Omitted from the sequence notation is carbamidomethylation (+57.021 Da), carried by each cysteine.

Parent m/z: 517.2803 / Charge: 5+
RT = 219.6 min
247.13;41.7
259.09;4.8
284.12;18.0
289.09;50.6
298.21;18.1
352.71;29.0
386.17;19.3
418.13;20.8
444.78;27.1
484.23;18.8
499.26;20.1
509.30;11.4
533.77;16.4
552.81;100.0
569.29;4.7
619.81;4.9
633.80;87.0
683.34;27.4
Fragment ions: 352.71 (y5 2+), 444.78 (y7 2+ +AL), 509.30 (y8 2+ +E), 552.81 (y9 2+ +S), 484.23 (b9 2+), 533.77 (b10 2+ +V), 569.29 (b11 2+ +A), 633.80 (b12 2+ +E), 683.34 (b13 2+ +V)
Sequences that fit: {"TLDRDAASHVAEVLSEALPYIRR": 0.90}
PTMs: none
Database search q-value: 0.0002
Protein: Acetylglutamate kinase (argB, P59300)
Position in protein: 2-24
Species: Pseudomonas putida
Measured neutral mass: 2581.365 Da
Order not shown by the fragments: T1-H9, A17-L18, P19-R23

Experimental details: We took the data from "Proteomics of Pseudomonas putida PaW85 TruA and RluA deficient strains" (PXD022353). Sample origin: Pseudomonas putida KT2440. Experimental condition: strain: PaW85 (KT2440 isogenic); material: whole cells; genotype: truA deletion; medium: M9 glucose + casamino acids; time: mid-log phase. Digested with trypsin. MS instrument: LTQ Orbitrap XL.